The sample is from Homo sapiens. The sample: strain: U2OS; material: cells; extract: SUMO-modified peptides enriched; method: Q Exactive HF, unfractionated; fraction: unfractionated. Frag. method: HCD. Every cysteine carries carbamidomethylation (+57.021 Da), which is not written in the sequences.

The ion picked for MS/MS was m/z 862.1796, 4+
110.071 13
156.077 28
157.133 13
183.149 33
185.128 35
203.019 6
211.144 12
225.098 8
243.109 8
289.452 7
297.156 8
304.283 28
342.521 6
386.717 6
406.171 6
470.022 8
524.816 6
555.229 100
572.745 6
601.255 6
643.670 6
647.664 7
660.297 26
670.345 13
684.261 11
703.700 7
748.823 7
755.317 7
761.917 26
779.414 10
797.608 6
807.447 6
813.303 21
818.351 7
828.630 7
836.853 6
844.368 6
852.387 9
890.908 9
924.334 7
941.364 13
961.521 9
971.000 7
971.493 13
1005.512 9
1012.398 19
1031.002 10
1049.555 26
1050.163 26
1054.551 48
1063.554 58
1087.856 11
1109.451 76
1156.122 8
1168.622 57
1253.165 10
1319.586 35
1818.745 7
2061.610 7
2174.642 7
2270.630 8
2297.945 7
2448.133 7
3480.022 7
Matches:
* LALEQQQWLHAHHPLHSVPLPAQEDYYSH as its M+1 isotope [highly likely]
Elemental formula: C158H226N44O44
Marked peaks: 156.077 [y_1], 243.109 [y_2], 406.171 [y_3], 684.261 [y_5], 813.303 [y_6], 941.364 [y_7], 1012.398 [y_8], 1109.451 [y_9], 555.229 [y_9^2], 1319.586 [y_11], 660.297 [y_11^2], 185.128 [b_2], 1063.554 [b_18^2], 1168.622 [b_20^2], 779.414 [b_20^3], 225.098 [y_2-18], 924.334 [y_7-17], 1005.512 [b_17-17^2], 1054.551 [b_18-18^2], 157.133 [a_2], 183.149 [internal PL-28], 211.144 [internal PL], 297.156 [internal PAQ], 110.071 [immonium H]